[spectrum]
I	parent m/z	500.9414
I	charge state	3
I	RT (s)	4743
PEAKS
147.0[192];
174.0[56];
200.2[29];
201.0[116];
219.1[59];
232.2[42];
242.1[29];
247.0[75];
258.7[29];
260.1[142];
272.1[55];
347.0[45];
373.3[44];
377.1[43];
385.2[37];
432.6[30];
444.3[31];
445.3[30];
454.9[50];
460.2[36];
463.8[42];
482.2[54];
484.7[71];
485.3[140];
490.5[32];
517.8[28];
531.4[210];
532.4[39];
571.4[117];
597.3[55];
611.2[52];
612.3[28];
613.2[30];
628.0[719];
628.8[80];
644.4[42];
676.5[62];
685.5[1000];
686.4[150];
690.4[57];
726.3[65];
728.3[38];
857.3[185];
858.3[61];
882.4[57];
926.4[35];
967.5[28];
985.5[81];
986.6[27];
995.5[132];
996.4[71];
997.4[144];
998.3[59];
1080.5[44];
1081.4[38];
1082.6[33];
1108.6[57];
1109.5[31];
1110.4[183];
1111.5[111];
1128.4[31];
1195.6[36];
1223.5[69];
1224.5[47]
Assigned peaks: {"147.0": "y1 +K", "260.1": "y2 +I", "373.3": "y3 +L", "444.3": "y4 +A", "531.4": "y5 +S", "644.4": "y6 +I", "985.5": "y9 +PDE", "571.4": "y10²⁺ +R", "628.0": "y11²⁺ +I", "685.5": "y12²⁺ +D", "247.0": "b2 +MD", "258.7": "b4²⁺ +IR", "613.2": "b5 +P", "728.3": "b6 +D", "857.3": "b7 +E", "1128.4": "b10 +ISA", "242.1": "y2-H2O", "967.5": "y9-H2O", "1110.4": "b10-H2O", "1223.5": "b11-H2O", "219.1": "a2", "532.4": "y5 iso1", "858.3": "b7 iso1", "986.6": "y9 iso1", "1111.5": "b10-H2O iso1"}
Call: MDIRPDEISALIK
Reliability: 0.99
Mods: none
Chemical formula: C65H113N17O21S
Explained intensity: 61%
Bonds covered: 12 of 12
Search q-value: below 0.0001
Protein's organism: Filifactor alocis
Observed mass: 1499.802 Da

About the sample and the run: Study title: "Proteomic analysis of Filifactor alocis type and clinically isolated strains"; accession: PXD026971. The sample originates from Filifactor alocis. Sample conditions: material: cells; medium: fastidious anaerobe agar; time: 3 days; extract: tryptic digest (PreOmics iST). Enzyme: trypsin. Recorded with HCD fragmentation (instrument: Orbitrap Fusion). Fragments were measured at unit resolution, so match them within 0.5 m/z.